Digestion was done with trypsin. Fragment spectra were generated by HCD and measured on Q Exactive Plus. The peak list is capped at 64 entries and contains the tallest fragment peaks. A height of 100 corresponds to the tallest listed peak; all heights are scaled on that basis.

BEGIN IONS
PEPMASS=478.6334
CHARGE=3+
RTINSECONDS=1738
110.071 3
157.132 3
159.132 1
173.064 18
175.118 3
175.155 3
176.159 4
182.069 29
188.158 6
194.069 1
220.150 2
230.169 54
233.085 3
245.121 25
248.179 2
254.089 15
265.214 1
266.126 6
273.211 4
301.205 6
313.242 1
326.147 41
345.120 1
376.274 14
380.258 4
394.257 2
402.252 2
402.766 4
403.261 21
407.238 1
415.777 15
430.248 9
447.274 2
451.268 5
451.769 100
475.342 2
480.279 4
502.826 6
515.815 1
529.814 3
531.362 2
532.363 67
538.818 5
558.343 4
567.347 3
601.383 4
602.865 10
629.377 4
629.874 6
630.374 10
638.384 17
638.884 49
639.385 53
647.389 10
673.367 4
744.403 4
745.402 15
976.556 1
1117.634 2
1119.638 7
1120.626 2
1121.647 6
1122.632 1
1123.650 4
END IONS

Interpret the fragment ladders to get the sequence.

Precursor (3+) at m/z 478.6334: neutral mass 1432.878 Da.

The y series goes from the C-terminus, and its starting value is water plus a proton (19.018):
y1 376.274: +357.256 = K(+229.16)
y2 475.342: +99.068 = V
y3 532.363: +57.021 = G
y4 647.389: +115.026 = a gap consistent with D
Mass difference, last y ion to MH+: 786.50 = residues left unassigned

Take a proton (1.007) as the start and read the b series from the N-terminus:
b1 301.205: +300.198 = A with the terminal +229.16
b2 430.248: +129.043 = E

b 430.248 plus y 647.389 differs from the neutral mass plus two protons by 357.26 = K(+229.16)

These steps get as far as [TMT6plex]-AEK[TMT6plex](115.026 Da)GVK[TMT6plex], leaving the gaps open.

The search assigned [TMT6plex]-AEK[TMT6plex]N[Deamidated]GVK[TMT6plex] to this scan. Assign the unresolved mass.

Gap 115.026 -> N[Deamidated] (115.027)
Peptide mass: 1432.886 Da (calculated).

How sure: 99%
Assigned peaks: 376.27 [y1] | 475.34 [y2] | 532.36 [y3] | 647.39 [y4] | 502.83 [y5++] | 567.35 [y6++] | 301.21 [b1] | 430.25 [b2] | 394.26 [b3++] | 451.77 [b4++] | 480.28 [b5++] | 529.81 [b6++] | 629.38 [y4-H2O] | 558.34 [y6-H2O++] | 273.21 [a1] | 402.25 [a2] | 230.17 [whole tag]